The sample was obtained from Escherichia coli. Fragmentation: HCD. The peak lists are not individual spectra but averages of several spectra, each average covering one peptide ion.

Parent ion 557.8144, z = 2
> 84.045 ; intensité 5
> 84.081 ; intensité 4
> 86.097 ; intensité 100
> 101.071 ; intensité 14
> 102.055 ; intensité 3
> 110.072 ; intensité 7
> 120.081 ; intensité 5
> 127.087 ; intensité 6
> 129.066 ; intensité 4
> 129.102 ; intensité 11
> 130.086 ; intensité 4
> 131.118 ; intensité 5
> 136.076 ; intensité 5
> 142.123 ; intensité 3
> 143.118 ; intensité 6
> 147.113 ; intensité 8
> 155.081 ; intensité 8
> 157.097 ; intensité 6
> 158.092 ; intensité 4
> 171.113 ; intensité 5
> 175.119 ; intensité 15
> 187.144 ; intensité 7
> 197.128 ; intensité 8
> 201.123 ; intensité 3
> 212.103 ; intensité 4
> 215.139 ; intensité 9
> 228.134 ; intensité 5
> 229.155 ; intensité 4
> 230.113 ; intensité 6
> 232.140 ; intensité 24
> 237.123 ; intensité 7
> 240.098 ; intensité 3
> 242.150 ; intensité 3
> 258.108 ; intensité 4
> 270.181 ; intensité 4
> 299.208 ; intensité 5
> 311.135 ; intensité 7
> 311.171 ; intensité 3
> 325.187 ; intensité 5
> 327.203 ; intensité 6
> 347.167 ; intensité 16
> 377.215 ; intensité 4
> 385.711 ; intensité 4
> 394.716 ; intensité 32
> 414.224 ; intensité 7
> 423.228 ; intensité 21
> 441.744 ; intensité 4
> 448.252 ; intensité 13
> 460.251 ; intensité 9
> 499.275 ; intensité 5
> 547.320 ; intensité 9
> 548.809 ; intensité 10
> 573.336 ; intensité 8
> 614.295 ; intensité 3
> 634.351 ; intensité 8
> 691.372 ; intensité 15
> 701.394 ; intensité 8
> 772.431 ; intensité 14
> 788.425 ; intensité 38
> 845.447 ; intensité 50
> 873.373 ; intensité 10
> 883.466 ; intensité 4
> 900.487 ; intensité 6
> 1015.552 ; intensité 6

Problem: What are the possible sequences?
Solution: LTQAQLIN[Deamidated]GR (prob. 99%)

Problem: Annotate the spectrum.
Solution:
84.05,Imm-Q-NH3
86.10,Imm-L/I
101.07,Imm-Q
158.09,y1-NH3
175.12,y1
187.14,a2
197.13,b2-H2O
215.14,b2
232.14,y2
325.19,b3-H2O
347.17,y3
460.25,y4
548.81,precursor-H2O 2+
573.34,y5
701.39,y6
772.43,y7
900.49,y8